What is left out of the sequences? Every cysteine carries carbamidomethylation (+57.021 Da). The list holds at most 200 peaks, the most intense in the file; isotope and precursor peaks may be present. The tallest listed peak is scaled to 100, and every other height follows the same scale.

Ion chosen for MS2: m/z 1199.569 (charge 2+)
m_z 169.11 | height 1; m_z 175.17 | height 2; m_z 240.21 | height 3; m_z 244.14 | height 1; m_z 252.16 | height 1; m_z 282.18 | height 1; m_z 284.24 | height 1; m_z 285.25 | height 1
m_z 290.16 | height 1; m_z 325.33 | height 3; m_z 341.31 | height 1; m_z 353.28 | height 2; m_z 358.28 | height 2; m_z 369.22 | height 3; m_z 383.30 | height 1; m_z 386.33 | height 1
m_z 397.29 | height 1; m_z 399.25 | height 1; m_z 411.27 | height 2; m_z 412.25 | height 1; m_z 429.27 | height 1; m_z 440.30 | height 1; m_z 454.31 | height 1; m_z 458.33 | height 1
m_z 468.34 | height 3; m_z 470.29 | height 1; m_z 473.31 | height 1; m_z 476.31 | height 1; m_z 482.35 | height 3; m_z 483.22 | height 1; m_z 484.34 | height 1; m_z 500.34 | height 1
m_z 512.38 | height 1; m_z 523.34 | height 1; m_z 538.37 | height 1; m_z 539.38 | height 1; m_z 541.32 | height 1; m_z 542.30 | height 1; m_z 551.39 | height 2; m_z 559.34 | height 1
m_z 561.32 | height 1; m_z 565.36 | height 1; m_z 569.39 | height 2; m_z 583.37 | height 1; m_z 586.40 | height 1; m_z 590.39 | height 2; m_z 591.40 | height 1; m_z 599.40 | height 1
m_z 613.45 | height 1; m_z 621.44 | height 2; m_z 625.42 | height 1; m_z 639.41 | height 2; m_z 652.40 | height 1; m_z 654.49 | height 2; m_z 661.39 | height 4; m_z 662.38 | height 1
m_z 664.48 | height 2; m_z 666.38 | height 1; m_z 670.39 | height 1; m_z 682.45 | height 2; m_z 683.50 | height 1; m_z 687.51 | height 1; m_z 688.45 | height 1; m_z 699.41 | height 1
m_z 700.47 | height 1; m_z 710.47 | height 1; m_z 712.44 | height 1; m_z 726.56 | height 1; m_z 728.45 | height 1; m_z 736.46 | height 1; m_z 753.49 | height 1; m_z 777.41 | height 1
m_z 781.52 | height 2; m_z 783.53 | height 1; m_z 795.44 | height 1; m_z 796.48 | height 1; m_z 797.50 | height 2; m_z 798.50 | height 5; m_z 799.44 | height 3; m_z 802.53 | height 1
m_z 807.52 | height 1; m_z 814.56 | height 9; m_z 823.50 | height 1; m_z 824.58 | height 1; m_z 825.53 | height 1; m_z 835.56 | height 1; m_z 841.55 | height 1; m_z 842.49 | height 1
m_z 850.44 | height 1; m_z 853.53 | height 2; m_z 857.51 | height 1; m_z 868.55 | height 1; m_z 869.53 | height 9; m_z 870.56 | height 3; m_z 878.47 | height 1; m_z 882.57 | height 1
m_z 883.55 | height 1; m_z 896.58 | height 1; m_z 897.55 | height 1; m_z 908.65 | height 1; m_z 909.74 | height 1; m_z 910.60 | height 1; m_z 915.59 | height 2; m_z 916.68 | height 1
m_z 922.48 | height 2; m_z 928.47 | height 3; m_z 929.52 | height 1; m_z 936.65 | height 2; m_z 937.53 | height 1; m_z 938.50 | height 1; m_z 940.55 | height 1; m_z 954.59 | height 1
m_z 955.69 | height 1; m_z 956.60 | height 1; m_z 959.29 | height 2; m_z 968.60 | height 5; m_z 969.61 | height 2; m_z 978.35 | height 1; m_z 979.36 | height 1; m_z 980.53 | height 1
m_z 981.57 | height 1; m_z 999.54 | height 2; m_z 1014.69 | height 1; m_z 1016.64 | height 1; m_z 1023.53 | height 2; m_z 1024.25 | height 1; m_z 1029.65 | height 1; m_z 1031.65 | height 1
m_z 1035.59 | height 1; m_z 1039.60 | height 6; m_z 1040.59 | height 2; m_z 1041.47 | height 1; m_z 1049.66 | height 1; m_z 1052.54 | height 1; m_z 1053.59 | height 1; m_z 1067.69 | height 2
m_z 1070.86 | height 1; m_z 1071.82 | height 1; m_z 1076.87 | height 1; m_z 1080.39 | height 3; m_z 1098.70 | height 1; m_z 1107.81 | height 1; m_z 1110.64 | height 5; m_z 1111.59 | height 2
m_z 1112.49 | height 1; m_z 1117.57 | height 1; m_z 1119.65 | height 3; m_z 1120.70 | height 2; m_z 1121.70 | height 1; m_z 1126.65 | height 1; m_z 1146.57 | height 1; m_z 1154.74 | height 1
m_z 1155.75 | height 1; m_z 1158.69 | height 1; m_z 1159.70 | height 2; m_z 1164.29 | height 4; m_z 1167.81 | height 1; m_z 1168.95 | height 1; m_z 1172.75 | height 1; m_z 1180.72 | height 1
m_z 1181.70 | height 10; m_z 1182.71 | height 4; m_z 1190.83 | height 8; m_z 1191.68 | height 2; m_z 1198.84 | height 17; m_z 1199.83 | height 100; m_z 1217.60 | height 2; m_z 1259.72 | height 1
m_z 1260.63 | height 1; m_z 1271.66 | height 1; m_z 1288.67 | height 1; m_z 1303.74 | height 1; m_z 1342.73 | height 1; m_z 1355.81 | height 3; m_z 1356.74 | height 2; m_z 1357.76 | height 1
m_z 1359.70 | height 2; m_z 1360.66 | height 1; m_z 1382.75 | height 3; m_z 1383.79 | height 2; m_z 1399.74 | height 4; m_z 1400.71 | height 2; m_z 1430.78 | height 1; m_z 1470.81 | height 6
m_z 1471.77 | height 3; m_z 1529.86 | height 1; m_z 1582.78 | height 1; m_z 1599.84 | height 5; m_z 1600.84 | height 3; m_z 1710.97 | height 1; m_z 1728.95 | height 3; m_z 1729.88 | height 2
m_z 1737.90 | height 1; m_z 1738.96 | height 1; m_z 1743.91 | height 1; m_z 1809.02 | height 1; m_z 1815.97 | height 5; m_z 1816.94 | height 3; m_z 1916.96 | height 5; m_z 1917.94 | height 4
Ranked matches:
  APAIETSEEAW[Dioxidation]AAAVAHANSVDR	0.90
Formula: C101H156N30O38
Monoisotopic mass: 2397.1197 Da
Intensity explained: 36%
Bonds covered: 21 of 22
Peak annotations: 169.11 b2, 175.17 y1, 240.21 b3, 290.16 y2, 325.33 a4, 353.28 b4, 454.31 a5, 458.33 y4-18, 476.31 y4, 482.35 b5, 483.22 b5 isotope, 565.36 b6-18, 583.37 b6, 590.39 y5, 591.40 y5 isotope, 652.40 b7-18, 661.39 y6, 662.38 y6 isotope, 670.39 b7, 798.50 y7, 869.53 y8, 870.56 y8 isotope, 908.65 y17(2+), 928.47 b9, 929.52 b9 isotope, 968.60 y9, 969.61 y9 isotope, 999.54 b10, 1039.60 y10, 1040.59 y10 isotope, 1080.39 y20(2+), 1110.64 y11, 1111.59 y11 isotope, 1164.29 y22(2+), 1181.70 y12, 1182.71 y12 isotope, 1190.83 prec-18(2+), 1217.60 b11, 1288.67 b12, 1342.73 b13-17, 1359.70 b13, 1360.66 b13 isotope, 1382.75 y13-17, 1383.79 y13-17 isotope, 1399.74 y13, 1400.71 y13 isotope, 1430.78 b14, 1470.81 y14, 1471.77 y14 isotope, 1529.86 b15, 1599.84 y15, 1728.95 y16, 1729.88 y16 isotope, 1737.90 b17, 1738.96 b17 isotope, 1809.02 b18, 1815.97 y17, 1816.94 y17 isotope, 1916.96 y18, 1917.94 y18 isotope

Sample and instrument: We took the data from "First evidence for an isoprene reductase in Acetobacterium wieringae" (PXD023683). The sample: organism: enrichment culture (Acetobacterium wieringae and Comamonas sp.); material: cells; medium: H2/bicarbonate minimal medium; treatment: isoprene; time: 10 days. Protease: trypsin. Acquisition: HCD on Orbitrap Fusion Lumos. Fragments were measured at unit resolution, so match them within 0.5 m/z.